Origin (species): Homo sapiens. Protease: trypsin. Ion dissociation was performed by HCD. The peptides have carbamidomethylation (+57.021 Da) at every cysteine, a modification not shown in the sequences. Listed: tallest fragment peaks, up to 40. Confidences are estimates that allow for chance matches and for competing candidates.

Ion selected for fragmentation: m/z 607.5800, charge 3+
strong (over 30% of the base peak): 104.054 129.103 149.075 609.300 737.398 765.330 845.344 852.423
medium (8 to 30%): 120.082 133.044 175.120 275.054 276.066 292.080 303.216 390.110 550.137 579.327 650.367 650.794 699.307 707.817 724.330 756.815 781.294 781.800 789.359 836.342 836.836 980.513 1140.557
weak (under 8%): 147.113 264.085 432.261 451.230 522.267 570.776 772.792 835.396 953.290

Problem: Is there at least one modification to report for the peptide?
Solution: No, nothing to report.

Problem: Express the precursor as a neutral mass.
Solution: Taking the proton mass 1.00728 off the m/z and then multiplying by 3 gives 1819.718 Da.

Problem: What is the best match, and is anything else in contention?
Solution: MCDNCCKDSAFERK [0.99]

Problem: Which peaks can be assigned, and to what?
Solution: 104.054 imm M, 120.082 imm F, 129.103 y1-H2O, 133.044 imm C(cam), 147.113 y1, 264.085 a2, 276.066 int CD, 292.080 b2, 303.216 y2, 390.110 int CDN, 432.261 y3, 550.137 int CDNC, 570.776 y9++, 579.327 y4, 650.367 y5, 650.794 y10++, 699.307 y11-NH3++, 707.817 y11++, 737.398 y6, 756.815 y12-NH3++, 765.330 y12++, 835.396 y7-NH3, 836.342 y13-H2O++, 836.836 y13-NH3++, 845.344 y13++, 852.423 y7, 980.513 y8, 1140.557 y9